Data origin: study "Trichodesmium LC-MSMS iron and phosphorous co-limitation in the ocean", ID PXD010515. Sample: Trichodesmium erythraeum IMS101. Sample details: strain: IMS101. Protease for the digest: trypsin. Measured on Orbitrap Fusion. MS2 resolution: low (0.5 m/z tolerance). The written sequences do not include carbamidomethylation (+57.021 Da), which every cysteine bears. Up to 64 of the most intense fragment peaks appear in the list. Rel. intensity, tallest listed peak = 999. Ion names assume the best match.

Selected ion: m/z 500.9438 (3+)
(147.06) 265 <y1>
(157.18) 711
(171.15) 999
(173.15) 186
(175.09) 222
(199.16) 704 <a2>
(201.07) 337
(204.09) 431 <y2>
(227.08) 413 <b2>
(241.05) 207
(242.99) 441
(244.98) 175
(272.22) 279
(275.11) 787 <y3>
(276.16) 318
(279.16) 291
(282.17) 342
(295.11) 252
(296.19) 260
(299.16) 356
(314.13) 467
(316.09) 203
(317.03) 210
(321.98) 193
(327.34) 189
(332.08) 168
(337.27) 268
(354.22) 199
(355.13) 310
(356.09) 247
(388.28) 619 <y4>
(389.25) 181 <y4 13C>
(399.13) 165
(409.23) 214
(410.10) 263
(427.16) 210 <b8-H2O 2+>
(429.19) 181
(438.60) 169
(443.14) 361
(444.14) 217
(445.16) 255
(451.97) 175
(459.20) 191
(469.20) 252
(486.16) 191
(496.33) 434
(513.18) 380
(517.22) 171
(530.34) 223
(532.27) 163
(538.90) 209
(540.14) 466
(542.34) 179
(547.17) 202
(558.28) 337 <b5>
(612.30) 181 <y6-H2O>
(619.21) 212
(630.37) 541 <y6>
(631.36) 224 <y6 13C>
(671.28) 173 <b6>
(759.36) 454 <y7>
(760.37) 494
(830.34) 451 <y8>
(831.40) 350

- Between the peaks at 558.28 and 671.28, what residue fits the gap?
  The two peaks differ by 113.00; this matches leucine or isoleucine (L/I), residue mass 113.08.

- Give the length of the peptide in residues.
  14 residues in total.

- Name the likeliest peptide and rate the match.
  LLEDSLAEEILAGK
Conf.: 0.99
Could also be: -

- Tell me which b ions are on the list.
  b2, b5 and b6.